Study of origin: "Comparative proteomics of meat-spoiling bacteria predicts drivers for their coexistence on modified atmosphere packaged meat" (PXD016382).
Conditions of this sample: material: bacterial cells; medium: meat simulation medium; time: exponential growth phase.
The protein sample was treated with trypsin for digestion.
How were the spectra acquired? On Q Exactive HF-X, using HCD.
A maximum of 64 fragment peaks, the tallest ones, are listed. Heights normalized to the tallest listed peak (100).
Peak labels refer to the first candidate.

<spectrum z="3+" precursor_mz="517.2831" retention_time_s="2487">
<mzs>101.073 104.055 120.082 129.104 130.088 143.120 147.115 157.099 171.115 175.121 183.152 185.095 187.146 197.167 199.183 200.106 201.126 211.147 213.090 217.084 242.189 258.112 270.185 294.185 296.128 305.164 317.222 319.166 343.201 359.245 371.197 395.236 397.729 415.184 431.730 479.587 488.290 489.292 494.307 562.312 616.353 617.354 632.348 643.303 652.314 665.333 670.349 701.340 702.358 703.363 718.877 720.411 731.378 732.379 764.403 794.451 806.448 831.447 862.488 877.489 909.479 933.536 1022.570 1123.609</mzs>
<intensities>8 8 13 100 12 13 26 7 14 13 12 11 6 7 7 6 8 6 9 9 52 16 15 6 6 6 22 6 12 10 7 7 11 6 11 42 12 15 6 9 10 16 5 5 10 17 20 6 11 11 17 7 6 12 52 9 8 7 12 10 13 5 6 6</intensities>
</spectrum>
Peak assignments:
mz,ion
120.082,imm(F)
129.104,y(1)-H2O
130.088,y(1)-NH3
147.115,y(1)
183.152,a(2)
211.147,b(2)
270.185,a(3)
294.185,y(2)
343.201,int(DKV)
395.236,y(3)
397.729,y(7)++
479.587,y(13)+++
494.307,y(4)
562.312,y(10)++
643.303,int(PSETLD)
670.349,y(12)++
718.877,y(13)++
794.451,y(7)
909.479,y(8)
1022.570,y(9)
1123.609,y(10)
Possible peptides: {"IPSETLDGDKVTFK": "50%", "LPSETLDGDKVTFK": "50%"}